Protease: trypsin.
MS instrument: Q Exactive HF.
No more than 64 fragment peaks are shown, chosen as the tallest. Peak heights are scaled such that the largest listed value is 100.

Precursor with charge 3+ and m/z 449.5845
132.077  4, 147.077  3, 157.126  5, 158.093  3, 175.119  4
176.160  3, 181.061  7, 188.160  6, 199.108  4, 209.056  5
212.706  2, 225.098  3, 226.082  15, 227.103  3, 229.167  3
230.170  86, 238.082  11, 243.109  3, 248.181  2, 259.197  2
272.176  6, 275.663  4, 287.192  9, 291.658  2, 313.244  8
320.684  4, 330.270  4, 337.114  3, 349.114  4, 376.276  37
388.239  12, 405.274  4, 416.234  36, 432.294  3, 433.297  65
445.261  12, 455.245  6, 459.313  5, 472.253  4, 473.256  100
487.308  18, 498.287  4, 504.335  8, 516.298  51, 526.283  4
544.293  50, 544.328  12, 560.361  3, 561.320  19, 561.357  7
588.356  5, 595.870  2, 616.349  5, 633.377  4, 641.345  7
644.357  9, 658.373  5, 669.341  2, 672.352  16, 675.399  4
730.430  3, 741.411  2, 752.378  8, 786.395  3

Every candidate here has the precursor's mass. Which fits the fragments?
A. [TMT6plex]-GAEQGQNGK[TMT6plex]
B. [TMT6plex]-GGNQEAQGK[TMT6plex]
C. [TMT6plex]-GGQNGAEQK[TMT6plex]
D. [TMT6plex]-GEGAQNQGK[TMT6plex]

D: [TMT6plex]-GEGAQNQGK[TMT6plex]. Matched b and y ions: 5 for A, 5 for B, 4 for C and 10 for D.

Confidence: 99%
Peak annotations: 230.170 [intact tag], 243.109 [internal-QN], 259.197 [a1], 287.192 [b1], 376.276 [y1], 388.239 [a2], 416.234 [b2], 433.297 [y2], 445.261 [a3], 455.245 [b3-H2O], 473.256 [b3], 516.298 [a4], 526.283 [b4-H2O], 544.293 [b4], 544.328 [y3-NH3], 561.357 [y3], 644.357 [a5], 658.373 [y4-NH3], 672.352 [b5], 675.399 [y4], 786.395 [b6]